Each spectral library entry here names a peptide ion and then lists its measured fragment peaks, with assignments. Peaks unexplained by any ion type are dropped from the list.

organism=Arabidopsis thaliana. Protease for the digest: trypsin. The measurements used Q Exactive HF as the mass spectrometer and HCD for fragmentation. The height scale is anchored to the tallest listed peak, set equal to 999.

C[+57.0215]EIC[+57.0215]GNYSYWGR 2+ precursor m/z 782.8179
102.05[17] [immonium E]
133.04[151] [a1]
136.08[28] [immonium Y]
175.12[61] [y1]
215.14[58] [int EI-CO]
232.14[227] [y2]
243.13[23] [int EI]
262.09[378] [a2]
272.07[73] [b2-H2O]
274.12[47] [int IC[+57.0215]]
290.08[999] [b2]
332.10[25] [int C[+57.0215]GN]
375.17[77] [a3]
385.15[47] [b3-H2O]
403.17[331] [b3]
418.22[158] [y3]
495.17[17] [int C[+57.0215]GNY]
535.20[16] [a4]
563.20[15] [b4]
581.28[119] [y4]
581.74[16] [y9^2]
668.32[219] [y5]
831.38[111] [y6]
880.29[21] [b7-NH3]
945.42[80] [y7]
1002.44[398] [y8]
1145.44[60] [y9-NH3]
1162.47[593] [y9]
1258.52[17] [y10-NH3]
1275.56[246] [y10]
1404.60[23] [y11]
Match confidence: 99%

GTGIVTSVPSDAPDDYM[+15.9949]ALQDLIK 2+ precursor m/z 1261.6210
201.12[45] [int VT]
301.19[163] [a4]
329.18[156] [b4]
371.15[32] [int PSDA]
371.23[40] [int TGIV]
400.26[148] [a5]
410.24[37] [b5-H2O]
428.25[140] [b5]
488.31[40] [y4]
511.29[97] [b6-H2O]
529.30[130] [b6]
598.32[280] [b7-H2O]
616.33[144] [b7]
687.40[117] [a8]
697.39[494] [b8-H2O]
715.40[223] [b8]
729.45[36] [y6]
800.48[27] [y7]
904.43[112] [y16^2]
947.52[41] [y8]
1085.54[27] [b12]
1110.58[94] [y9]
1225.62[29] [y10]
1373.69[72] [y12-CH4SO]
1437.69[218] [y12]
1508.71[100] [y13]
1789.84[36] [y16-H2O]
1807.85[999] [y16]
Match confidence: 99%

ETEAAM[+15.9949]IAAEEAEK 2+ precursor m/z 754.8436
102.06[220] [a1]
129.10[219] [y1-H2O]
130.09[57] [y1-NH3]
147.11[193] [y1]
201.09[310] [int EA]
203.10[66] [a2]
213.09[439] [b2-H2O]
231.10[97] [b2]
290.12[78] [int AAM[+15.9949]]
342.13[429] [b3-H2O]
347.19[74] [y3]
360.14[187] [b3]
413.17[474] [b4-H2O]
431.18[75] [b4]
476.23[242] [y4]
484.20[415] [b5-H2O]
502.21[115] [b5]
605.28[237] [y5]
631.24[365] [b6-H2O]
649.26[65] [b6]
676.31[449] [y6]
747.35[999] [y7]
860.43[643] [y8]
1007.47[588] [y9]
1078.51[298] [y10]
1149.54[256] [y11]
1278.58[83] [y12]
Match confidence: 99%

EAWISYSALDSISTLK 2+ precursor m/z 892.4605
129.10[44] [y1-H2O]
130.09[15] [y1-NH3]
136.08[24] [immonium Y]
147.11[51] [y1]
159.09[999] [immonium W]
173.09[25] [a2]
183.08[24] [b2-H2O]
201.09[87] [b2]
201.12[20] [int IS]
258.12[59] [int AW]
260.20[23] [y2]
272.18[193] [int WI-CO]
300.17[69] [int WI]
361.24[27] [y3]
369.15[289] [b3-H2O]
387.16[659] [b3]
448.28[151] [y4]
472.25[56] [a4]
482.24[58] [b4-H2O]
500.25[82] [b4]
561.36[20] [y5]
569.27[82] [b5-H2O]
587.28[25] [b5]
648.39[146] [y6]
732.34[14] [b6-H2O]
763.42[115] [y7]
876.50[157] [y8]
947.54[156] [y9]
1034.57[355] [y10]
1197.64[307] [y11]
1266.64[65] [y12-H2O]
1267.62[15] [y12-NH3]
1284.67[733] [y12]
1397.75[173] [y13]
1583.84[18] [y14]
Match confidence: 99%